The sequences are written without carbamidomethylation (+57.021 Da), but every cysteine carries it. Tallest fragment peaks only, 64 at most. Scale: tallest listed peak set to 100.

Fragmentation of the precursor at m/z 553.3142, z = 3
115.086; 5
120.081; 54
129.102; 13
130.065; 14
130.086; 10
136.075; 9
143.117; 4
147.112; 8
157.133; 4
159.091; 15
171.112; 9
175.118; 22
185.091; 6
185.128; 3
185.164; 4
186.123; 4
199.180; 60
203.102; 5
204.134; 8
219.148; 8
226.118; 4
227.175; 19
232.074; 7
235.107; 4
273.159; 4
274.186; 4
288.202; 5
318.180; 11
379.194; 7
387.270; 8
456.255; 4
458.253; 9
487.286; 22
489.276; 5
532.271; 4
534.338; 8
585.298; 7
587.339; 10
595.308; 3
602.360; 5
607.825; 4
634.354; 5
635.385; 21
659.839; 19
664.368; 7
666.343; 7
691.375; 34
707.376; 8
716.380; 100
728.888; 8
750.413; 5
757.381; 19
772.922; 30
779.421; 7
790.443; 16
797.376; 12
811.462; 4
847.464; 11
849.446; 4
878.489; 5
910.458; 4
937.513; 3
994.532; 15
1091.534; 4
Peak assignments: imm F = 120.08, int(LA-CO) = 157.13, y1 = 175.12, int(LA) = 185.13, a2 = 199.18, b2 = 227.18, y2 = 274.19, y3 = 387.27, int(LARD) = 456.26, y4 = 534.34, y5 = 635.39, y11++ = 659.84, y12-H2O++ = 707.38, y12++ = 716.38, y6 = 750.41, y13++ = 772.92, b7 = 811.46, y7 = 847.46, y9 = 1091.53
Hits:
- LLLARDEPDTFLVR	99%
Modifications: none
Calculated monoisotopic mass: 1656.9199 Da
Share of listed intensity explained: 51%
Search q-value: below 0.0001
Source protein: protein-tyrosine-phosphatase (PTPN6, A0A671WLW3)
Residues: 123-136
Species: Sparus aurata
Order taken from the database: A4-R5, D6-E7

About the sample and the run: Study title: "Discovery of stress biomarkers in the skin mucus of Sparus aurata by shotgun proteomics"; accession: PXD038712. Sampled organism(s): Sparus aurata. Sample conditions: material: skin mucus; treatment: hypoxia. Enzymatic digestion was performed using trypsin. The experiment used Q Exactive as its mass spectrometer.